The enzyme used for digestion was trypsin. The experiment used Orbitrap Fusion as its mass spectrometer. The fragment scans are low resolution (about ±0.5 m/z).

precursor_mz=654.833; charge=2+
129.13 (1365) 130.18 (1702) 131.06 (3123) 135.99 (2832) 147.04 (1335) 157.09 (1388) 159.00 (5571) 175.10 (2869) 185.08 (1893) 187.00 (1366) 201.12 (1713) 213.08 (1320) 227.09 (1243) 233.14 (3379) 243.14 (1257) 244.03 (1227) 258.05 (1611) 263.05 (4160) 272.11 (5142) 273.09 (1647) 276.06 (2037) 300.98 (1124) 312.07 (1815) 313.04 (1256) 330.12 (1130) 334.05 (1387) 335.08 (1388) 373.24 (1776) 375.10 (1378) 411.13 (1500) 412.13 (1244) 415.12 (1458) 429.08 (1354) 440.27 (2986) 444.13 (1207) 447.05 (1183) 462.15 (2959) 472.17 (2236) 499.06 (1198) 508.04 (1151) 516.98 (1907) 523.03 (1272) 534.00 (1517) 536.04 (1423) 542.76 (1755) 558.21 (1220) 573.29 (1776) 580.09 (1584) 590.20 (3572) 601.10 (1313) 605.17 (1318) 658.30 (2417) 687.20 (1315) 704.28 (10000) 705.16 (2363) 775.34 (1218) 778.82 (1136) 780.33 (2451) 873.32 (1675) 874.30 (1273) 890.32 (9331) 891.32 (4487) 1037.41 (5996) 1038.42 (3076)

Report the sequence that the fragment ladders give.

From precursor m/z 654.833 and charge 2+, the neutral mass comes to 1307.651 Da.

Series: y; read from: C-terminus; start: water plus a proton (19.018):
y1 147.04: +128.02 = K/Q
y2 276.06: +129.02 = E
y3 375.10: +99.04 = V
y4 462.15: +87.05 = S
y5 590.20: +128.05 = K/Q
y6 704.28: +114.08 = N
y7 890.32: +186.04 = W
y8 1037.41: +147.09 = F
Beyond the last y ion, up to the whole peptide (MH+): 271.25 = maybe D + R; order not shown

b series from the N-terminal end, starting value H+ (1.007):
b(n) 272.11: +271.10 = maybe D + R; order not shown
b(n) 605.17: +333.06 = maybe F + W, or M(+15.99) + W; order not shown

The steps fix <gap 271.10>FWN(K/Q)SVE(K/Q), where a mass stands for residues that they leave open.

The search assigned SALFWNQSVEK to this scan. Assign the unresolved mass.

271.10 = SAL (calculated 271.153)
The peptide's calculated mass is 1307.651 Da.

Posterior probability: 99%
Interpreted peaks: 147.04: y1 | 276.06: y2 | 375.10: y3 | 462.15: y4 | 590.20: y5 | 704.28: y6 | 890.32: y7 | 1037.41: y8 | 272.11: b3 | 605.17: b5 | 258.05: y2-H2O | 444.13: y4-H2O | 687.20: y6-NH3 | 873.32: y7-NH3 | 131.06: a2 | 705.16: y6 isotope | 891.32: y7 isotope | 1038.42: y8 isotope